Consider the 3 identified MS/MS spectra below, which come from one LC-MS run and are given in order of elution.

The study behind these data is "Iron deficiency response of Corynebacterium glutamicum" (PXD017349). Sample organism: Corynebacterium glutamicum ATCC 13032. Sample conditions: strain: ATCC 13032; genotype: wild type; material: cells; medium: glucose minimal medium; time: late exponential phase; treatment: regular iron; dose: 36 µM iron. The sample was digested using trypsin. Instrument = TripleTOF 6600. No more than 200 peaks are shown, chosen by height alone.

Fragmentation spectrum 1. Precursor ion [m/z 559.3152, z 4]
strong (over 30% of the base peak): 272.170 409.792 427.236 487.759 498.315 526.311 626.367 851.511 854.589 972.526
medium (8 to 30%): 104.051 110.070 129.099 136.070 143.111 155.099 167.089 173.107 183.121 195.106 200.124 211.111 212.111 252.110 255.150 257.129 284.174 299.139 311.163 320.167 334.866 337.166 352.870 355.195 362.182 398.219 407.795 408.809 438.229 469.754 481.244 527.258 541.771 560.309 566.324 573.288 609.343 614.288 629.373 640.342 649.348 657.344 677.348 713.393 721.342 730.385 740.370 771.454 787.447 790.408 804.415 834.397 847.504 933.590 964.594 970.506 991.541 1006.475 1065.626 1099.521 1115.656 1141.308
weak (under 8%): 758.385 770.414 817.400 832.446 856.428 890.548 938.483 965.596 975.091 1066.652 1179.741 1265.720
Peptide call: RAAQVMTPNSLTLPKPKEPR (0.90)
Bond coverage: 9 of 19; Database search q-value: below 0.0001; Residues the ladder does not order: R1-Q4, P8-L11, P14-K15, P16-E18, P19-R20
Explained peaks: [(851.511, "y7"), (526.311, "b5"), (272.170, "y2"), (626.367, "y5"), (498.315, "a5"), (427.236, "b4"), (657.344, "b6"), (104.051, "immonium M"), (1065.626, "y9"), (320.167, "b6-H2O++"), (964.594, "y8"), (355.195, "internal PKE"), (609.343, "y5-NH3"), (740.370, "b7-H2O"), (758.385, "b7"), (965.596, "y8 isotope")]

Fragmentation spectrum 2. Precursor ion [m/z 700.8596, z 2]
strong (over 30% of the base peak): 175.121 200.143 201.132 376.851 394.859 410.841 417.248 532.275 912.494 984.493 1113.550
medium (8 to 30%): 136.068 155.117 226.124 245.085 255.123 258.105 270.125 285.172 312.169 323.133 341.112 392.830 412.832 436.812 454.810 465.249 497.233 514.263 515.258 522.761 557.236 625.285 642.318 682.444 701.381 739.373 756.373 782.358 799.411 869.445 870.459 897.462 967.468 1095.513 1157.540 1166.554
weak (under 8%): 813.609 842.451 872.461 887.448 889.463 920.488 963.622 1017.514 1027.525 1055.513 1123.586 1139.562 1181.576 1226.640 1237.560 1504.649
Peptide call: NIEDIQRDIER (0.90)
Bond coverage: 3 of 10; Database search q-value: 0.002; Residues the ladder does not order: N1-R7, I9-E10
Explained peaks: [(200.143, "a2"), (175.121, "y1"), (417.248, "y3"), (912.494, "y7-NH3"), (984.493, "b8"), (532.275, "y4"), (799.411, "y6-NH3"), (515.258, "y4-NH3"), (514.263, "y4-H2O"), (967.468, "b8-NH3"), (869.445, "b7"), (1027.525, "y8-NH3")]

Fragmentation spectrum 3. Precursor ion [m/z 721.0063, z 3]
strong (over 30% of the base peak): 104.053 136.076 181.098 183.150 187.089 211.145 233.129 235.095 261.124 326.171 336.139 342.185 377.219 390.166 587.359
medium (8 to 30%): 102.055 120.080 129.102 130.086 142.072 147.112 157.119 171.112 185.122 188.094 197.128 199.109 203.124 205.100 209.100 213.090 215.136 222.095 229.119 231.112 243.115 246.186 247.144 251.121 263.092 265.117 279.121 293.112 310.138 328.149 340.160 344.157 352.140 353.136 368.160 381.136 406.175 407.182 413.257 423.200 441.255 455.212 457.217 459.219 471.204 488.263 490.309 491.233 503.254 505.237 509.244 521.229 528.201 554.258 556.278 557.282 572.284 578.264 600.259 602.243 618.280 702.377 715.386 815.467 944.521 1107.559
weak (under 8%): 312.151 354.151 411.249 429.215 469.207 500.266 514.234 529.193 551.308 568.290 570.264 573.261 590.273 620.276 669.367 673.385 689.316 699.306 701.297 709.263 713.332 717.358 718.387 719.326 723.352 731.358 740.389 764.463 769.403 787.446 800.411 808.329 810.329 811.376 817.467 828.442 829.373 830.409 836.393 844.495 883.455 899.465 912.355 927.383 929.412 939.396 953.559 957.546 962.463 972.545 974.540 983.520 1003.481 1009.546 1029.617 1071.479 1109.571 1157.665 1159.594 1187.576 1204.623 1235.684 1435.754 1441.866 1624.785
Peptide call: MMFGYPTEPYEIDPIMVK (0.99)
Bond coverage: 11 of 17; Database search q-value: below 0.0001; Residues the ladder does not order: F3-E8
Explained peaks: [(587.359, "y5"), (136.076, "immonium Y"), (390.166, "internal EPY"), (342.185, "internal PIM"), (377.219, "y3"), (326.171, "internal IDP"), (104.053, "immonium M"), (235.095, "a2"), (336.139, "internal MFG"), (147.112, "y1"), (310.138, "internal PTE-H2O"), (102.055, "immonium E"), (130.086, "y1-NH3"), (120.080, "immonium F"), (129.102, "y1-H2O"), (263.092, "b2"), (368.160, "internal FGY"), (328.149, "internal PTE"), (702.377, "y6"), (246.186, "y2"), (944.521, "y8"), (441.255, "internal PIMV"), (815.467, "y7"), (490.309, "y4"), (455.212, "internal EIDP"), (1107.559, "y9"), (1204.623, "y10"), (810.329, "b7-H2O"), (1187.576, "y10-NH3")]